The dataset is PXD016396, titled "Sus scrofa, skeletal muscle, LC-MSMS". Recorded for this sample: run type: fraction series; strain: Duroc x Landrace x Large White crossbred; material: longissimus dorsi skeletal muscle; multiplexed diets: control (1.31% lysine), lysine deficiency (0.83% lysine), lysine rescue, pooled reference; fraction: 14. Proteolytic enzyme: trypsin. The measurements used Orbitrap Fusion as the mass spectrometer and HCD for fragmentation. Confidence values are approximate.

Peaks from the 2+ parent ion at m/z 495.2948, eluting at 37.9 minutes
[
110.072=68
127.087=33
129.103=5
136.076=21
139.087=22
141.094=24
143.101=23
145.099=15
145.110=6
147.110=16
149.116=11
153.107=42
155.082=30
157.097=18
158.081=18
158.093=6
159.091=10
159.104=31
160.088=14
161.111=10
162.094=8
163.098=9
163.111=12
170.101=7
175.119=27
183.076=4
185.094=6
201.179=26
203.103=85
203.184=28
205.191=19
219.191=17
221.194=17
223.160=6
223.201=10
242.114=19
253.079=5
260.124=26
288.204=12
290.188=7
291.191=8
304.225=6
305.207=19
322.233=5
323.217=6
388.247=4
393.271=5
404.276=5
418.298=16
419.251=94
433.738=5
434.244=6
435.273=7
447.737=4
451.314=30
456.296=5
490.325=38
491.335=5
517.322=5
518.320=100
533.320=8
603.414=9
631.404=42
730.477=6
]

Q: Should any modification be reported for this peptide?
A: Yes: an iTRAQ 8-plex tag on the N-terminus.

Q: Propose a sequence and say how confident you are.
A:
- [+304.2054]-NVIVGPS: 95%

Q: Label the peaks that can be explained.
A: y2-18 at 185.094 | y2 at 203.103 | y3-18 at 242.114 | y3 at 260.124 | b1 at 419.251 | a2 at 490.325 | b2 at 518.320 | a3 at 603.414 | b3 at 631.404 | b4 at 730.477

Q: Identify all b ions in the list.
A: b1, b2, b3 and b4.

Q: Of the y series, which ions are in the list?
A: y2 and y3.

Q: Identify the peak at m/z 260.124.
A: What appears at m/z 260.124 is y3, namely the last 3 residues (GPS), charge 1+.